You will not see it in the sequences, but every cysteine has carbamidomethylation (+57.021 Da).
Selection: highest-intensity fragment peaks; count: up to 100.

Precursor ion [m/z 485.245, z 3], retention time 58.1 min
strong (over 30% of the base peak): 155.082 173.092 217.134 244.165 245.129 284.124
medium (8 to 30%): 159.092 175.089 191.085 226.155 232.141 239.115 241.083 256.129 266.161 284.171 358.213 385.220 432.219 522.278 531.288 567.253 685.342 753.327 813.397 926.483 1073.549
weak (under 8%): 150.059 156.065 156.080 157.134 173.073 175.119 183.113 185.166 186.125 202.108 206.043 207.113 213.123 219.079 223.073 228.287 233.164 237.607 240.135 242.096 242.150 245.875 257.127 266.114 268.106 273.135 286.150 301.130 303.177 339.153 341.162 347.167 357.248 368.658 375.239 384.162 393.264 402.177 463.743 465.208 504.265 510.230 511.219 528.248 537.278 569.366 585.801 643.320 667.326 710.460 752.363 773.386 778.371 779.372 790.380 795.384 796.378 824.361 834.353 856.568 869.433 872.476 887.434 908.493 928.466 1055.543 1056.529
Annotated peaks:
284.17 y2 +HK
385.22 y3 +T
522.28 y4 +H
685.34 y5 +Y
813.40 y6 +Q
926.48 y7 +L
463.74 y7++
1073.55 y8 +F
537.28 y8++
585.80 y9++ +P
156.07 b1 +(+26)-E
284.12 b2 +Q
528.25 b4 +PF
266.16 y2-H2O
504.27 y4-H2O
667.33 y5-H2O
795.38 y6-H2O
796.38 y6-NH3
1055.54 y8-H2O
1056.53 y8-NH3
266.11 b2-H2O
510.23 b4-H2O
511.22 b4-NH3
752.36 b6-NH3
256.13 a2
358.21 PFL internal
402.18 YHT internal
Assignment: (+26)-EQPFLQYHTHK (likely, 80%)

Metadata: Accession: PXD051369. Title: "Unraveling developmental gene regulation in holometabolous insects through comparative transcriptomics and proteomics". Organism(s): Bombyx mori. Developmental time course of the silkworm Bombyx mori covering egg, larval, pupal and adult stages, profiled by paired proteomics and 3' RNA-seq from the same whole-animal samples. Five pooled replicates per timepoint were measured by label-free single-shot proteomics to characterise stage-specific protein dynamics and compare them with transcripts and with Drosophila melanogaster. Recorded for this sample: material: whole animal; time: egg, freshly laid (white); stage: egg. The proteins were cleaved with trypsin. Instrument: Orbitrap Exploris 480, HCD.